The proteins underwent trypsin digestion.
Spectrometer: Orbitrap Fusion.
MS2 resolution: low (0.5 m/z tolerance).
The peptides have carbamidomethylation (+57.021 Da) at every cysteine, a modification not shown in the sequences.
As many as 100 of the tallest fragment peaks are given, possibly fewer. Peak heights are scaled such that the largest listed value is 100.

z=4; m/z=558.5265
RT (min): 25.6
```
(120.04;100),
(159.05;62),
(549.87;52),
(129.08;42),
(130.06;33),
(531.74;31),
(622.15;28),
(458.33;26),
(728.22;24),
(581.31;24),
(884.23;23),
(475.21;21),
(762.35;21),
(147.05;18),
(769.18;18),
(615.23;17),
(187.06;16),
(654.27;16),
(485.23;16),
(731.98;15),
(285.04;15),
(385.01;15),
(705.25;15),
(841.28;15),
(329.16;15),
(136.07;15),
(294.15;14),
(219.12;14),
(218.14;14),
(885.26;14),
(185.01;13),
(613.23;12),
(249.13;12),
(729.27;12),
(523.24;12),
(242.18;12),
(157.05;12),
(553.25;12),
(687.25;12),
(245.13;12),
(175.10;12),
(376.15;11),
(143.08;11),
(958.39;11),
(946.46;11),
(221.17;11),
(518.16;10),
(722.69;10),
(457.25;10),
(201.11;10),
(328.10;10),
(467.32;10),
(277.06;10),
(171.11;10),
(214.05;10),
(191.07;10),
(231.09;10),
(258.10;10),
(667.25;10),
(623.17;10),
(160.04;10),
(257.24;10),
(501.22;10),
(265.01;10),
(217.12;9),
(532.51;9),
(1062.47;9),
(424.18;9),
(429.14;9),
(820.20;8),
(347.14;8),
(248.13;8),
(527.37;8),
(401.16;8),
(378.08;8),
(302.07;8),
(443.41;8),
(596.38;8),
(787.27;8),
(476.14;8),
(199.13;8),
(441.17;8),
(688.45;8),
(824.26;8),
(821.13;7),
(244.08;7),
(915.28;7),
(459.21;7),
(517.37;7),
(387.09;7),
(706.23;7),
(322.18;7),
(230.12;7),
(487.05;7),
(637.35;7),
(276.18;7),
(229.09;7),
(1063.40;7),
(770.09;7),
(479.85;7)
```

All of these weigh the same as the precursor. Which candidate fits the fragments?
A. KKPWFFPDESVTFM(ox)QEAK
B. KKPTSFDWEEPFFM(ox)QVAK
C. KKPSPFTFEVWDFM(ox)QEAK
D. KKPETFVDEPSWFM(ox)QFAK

Best fit: C

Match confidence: near certain
Assignments:
immonium F: 120.04
b(2)++ or y(1)-H2O+: 129.08
y(1)+: 147.05
immonium W: 159.05
y(2)+: 218.14
b(4)++: 221.17
a(2)+: 229.09
y(3)+: 347.14
b(4)-NH3+: 424.18
b(4)+: 441.17
b(8)++: 467.32
y(4)+: 475.21
y(4)+ 13C: 476.14
b(9)++: 531.74
b(10)++: 581.31
y(5)+: 622.15
y(5)+ 13C: 623.17
b(6)-H2O+: 667.25
b(12)++: 731.98
y(6)+: 769.18
y(6)+ 13C: 770.09
y(7)+: 884.23
y(7)+ 13C: 885.26
b(9)+: 1062.47
b(9)+ 13C: 1063.40